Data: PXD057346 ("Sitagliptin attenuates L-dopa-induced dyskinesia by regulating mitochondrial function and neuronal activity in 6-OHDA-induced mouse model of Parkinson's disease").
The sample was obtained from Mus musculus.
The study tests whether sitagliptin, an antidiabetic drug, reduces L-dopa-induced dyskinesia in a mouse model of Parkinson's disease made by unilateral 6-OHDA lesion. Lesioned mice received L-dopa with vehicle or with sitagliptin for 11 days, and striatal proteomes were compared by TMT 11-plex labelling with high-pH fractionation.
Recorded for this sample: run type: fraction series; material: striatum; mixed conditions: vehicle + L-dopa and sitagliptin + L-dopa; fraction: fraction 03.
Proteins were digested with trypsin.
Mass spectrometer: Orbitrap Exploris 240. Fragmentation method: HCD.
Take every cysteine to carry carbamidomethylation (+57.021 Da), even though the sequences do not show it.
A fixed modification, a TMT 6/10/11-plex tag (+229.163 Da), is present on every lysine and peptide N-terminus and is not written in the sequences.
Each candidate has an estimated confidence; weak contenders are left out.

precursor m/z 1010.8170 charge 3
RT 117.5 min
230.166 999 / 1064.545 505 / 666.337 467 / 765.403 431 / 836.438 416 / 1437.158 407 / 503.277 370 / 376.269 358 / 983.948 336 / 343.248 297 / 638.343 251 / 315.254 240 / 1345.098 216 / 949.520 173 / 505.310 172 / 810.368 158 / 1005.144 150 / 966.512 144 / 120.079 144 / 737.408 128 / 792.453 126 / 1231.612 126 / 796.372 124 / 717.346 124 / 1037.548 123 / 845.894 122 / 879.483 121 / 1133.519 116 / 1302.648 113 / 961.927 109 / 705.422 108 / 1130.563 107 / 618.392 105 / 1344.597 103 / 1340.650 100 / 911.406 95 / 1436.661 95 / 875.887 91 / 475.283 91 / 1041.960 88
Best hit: none found
Precursor neutral mass: 3029.429 Da